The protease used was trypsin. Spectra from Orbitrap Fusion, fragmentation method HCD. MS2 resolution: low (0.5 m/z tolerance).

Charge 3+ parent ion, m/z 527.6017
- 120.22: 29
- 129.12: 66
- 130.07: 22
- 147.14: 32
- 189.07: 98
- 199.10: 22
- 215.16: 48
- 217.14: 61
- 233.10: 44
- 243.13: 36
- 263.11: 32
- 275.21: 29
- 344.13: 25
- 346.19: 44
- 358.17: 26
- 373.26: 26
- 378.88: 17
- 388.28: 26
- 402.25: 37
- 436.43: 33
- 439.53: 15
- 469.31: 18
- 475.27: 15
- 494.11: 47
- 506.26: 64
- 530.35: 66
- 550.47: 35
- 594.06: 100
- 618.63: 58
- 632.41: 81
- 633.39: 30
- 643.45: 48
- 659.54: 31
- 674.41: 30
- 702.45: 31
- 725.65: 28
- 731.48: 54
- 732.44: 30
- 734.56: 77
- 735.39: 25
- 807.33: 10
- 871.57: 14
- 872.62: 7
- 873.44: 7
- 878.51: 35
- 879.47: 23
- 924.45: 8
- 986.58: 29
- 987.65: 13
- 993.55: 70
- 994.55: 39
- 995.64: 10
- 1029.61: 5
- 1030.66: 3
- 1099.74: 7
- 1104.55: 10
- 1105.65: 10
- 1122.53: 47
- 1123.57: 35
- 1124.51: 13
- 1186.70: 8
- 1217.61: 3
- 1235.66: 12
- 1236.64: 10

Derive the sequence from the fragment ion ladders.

Neutral mass 1579.783 Da (precursor m/z 527.6017, 3+).

y series, C-terminal residue first, counted from water plus a proton (19.018):
y1 147.14: +128.12 = K/Q
y2 275.21: +128.07 = K/Q
y3 388.28: +113.07 = L/I
y5 632.41: +244.13 = perhaps D + E, or F + P, or L/I + M, or M(+15.99) + P (order unknown)
y6 731.48: +99.07 = V
y7 878.51: +147.03 = F
y8 993.55: +115.04 = D
y9 1122.53: +128.98 = E
y10 1235.66: +113.13 = L/I
Spacing between the final y ion and MH+: 345.13 = an unread stretch

We read the b series from the N-terminus, starting from a proton (1.007):
b2 217.14: +216.13 = perhaps C + L/I, or D + T, or E + S (order unknown)
b3 346.19: +129.05 = E

These singly charged ions give only part of the sequence: <gap 216.13>ELEDFV<gap 244.13>L(K/Q)(K/Q). Read L as L or I.

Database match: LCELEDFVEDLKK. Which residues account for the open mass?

The gap of 216.13 is LC, calculated 216.093.
The gap of 244.13 is ED, calculated 244.070.
Whole peptide: calculated 1579.780 Da, measured 1579.783.

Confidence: almost certain, 99%
Assigned peaks:
120.22 → Imm-F
129.12 → y1-H2O
147.14 → y1
189.07 → a2
199.10 → b2-H2O
217.14 → b2
275.21 → y2
346.19 → b3
388.28 → y3
475.27 → b8²⁺
618.63 → y10²⁺
632.41 → y5
633.39 → y5 iso1
731.48 → y6
732.44 → y6 iso1
734.56 → y12²⁺
878.51 → y7
879.47 → y7 iso1
993.55 → y8
994.55 → y8 iso1
1104.55 → y9-H2O
1122.53 → y9
1123.57 → y9 iso1
1217.61 → y10-H2O
1235.66 → y10
1236.64 → y10 iso1